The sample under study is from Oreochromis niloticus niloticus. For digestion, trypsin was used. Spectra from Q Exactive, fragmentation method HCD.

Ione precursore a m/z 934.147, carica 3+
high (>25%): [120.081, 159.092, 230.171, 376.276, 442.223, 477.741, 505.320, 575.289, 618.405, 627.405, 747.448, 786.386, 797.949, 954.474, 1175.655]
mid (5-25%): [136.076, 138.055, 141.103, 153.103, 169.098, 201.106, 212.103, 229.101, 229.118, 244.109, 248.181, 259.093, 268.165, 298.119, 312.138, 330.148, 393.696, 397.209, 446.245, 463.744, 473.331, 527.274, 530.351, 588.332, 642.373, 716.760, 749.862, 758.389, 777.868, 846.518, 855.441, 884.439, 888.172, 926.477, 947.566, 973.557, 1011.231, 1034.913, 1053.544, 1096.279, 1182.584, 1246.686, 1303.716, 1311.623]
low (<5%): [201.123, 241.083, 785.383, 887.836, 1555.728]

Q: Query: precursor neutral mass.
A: First m/z − 1.00728, then × 3: 2799.419 Da.

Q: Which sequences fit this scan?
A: [+229.1629]-SEEPNPAVEEWGAPMTVELEK[+229.1629]
Certainty: confident

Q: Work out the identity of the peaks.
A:
141.10  int(PA-CO)
159.09  immonium W
169.10  int(PA)
201.11  int(PM-CO)
201.12  int(TV)
212.10  int(PN)
229.10  int(PM)
229.12  int(VE)
230.17  intact tag
241.08  int(EE-H2O)
244.11  int(WG)
259.09  int(EE)
268.17  int(PAV)
312.14  int(PMT-H2O)
330.15  int(PMT)
376.28  y(1)+
397.21  int(PAVE)
446.25  b(2)+
505.32  y(2)+
575.29  b(3)+
588.33  y(8)++
618.41  y(3)+
747.45  y(4)+
758.39  a(5)+
786.39  b(5)+
846.52  y(5)+
926.48  a(7)+
947.57  y(6)+
954.47  b(7)+
1053.54  b(8)+
1175.66  y(8)+
1182.58  b(9)+
1246.69  y(9)+
1303.72  y(10)+
1311.62  b(10)+

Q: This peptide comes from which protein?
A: Pro-interleukin-16 (il16, I3KCU3), residues 519 to 539.

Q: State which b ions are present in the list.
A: b2, b3, b5, b7, b8, b9 and b10.

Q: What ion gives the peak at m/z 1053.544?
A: Peak at m/z 1053.544, assigned b(8)+: the first 8 residues (SEEPNPAV), charge 1+.